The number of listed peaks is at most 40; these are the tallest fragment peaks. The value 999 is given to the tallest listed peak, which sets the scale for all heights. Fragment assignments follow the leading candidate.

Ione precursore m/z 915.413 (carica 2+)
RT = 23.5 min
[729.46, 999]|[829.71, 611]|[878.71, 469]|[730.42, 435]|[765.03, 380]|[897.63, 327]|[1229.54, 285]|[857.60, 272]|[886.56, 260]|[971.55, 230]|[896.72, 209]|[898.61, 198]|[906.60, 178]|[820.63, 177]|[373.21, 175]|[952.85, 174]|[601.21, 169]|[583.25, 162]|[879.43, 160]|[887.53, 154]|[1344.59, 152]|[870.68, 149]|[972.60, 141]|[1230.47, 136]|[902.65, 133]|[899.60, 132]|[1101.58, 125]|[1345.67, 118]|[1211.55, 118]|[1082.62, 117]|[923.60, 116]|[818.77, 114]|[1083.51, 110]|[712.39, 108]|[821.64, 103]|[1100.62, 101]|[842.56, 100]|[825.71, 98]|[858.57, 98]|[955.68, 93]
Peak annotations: {"729.46": "y(7)", "857.60": "y(8)", "971.55": "y(9)", "1100.62": "y(10)", "1229.54": "y(11)", "1344.59": "y(12)", "765.03": "y(14)²⁺", "829.71": "y(15)²⁺", "373.21": "b(3)", "601.21": "b(5)", "1101.58": "b(9)", "1082.62": "y(10)-H2O", "1211.55": "y(11)-H2O", "820.63": "y(15)-H2O²⁺", "583.25": "b(5)-H2O", "712.39": "b(6)-H2O or y(7)-NH3", "906.60": "prec-H2O²⁺", "858.57": "y(8) M+1", "972.60": "y(9) M+1", "1230.47": "y(11) M+1", "1345.67": "y(12) M+1"}
Top candidate: [Carbamidomethyl]-DEALDEENKPGGQQDK
Est. probability: 50%
Other possibilities: D[Carbamidomethyl]EALDEENKPGGQQDK, probability 30%; DE[Carbamidomethyl]ALDEENKPGGQQDK, probability 5%
The site of the modification is ambiguous.
Protein: Microtubule-associated protein 1A (Map1a, Q9QYR6) | Residues: 1376-1391

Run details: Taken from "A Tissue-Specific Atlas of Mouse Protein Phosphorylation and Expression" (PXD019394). The biological material was derived from Mus musculus. Recorded for this sample: run type: fraction series; material: brain; extract: whole proteome, in-gel tryptic digest; fraction: 1. Digested with trypsin. Setup: LTQ Orbitrap, CID. Fragment m/z values are accurate only to about 0.5.